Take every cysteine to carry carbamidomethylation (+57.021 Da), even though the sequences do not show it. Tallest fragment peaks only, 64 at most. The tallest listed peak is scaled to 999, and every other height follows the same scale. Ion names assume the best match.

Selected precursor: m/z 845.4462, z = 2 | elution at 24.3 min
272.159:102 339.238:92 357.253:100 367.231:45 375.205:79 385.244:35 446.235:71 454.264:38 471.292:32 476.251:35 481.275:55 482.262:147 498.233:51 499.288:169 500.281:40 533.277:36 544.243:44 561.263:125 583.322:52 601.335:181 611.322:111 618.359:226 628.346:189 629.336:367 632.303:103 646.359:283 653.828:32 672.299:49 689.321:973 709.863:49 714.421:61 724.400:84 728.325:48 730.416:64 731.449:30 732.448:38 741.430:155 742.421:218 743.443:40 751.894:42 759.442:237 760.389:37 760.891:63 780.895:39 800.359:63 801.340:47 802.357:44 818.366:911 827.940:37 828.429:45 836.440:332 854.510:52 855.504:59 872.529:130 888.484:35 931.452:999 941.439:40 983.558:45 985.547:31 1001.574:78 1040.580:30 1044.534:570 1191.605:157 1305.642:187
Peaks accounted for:
446.235 y4
561.263 y5 +D
632.303 y6 +A
689.321 y7 +G
818.366 y8 +E
931.452 y9 +L
1044.534 y10 +I
1191.605 y11 +F
1305.642 y12 +N
709.863 y13²⁺ +I
760.389 y14²⁺ +T
272.159 b3 +LGT
385.244 b4 +I
499.288 b5 +N
646.359 b6 +F
759.442 b7 +I
872.529 b8 +L
1001.574 b9 +E
544.243 y5-NH3
672.299 y7-NH3
800.359 y8-H2O
801.340 y8-NH3
367.231 b4-H2O
481.275 b5-H2O
482.262 b5-NH3
628.346 b6-H2O
629.336 b6-NH3
741.430 b7-H2O
742.421 b7-NH3
854.510 b8-H2O
855.504 b8-NH3
983.558 b9-H2O
1040.580 b10-H2O
357.253 a4
471.292 a5
618.359 a6
731.449 a7
836.440 p-H2O²⁺
375.205 INF internal
476.251 TINF internal
760.891 y14²⁺+i
Rank 1: LGTINFILEGADNQGK, probability 99%
Calculated mass: 1688.8733 Da
Precursor error: +2.7 ppm
Share of listed intensity explained: 86%
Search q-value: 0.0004

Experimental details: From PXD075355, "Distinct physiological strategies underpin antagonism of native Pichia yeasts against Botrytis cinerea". Species listed for the study: Pichia kudriavzevii and Pichia kluyveri. The sample: material: cells from culture; treatment: mono-culture. Protein cleavage by trypsin. Acquisition instrument: timsTOF Pro.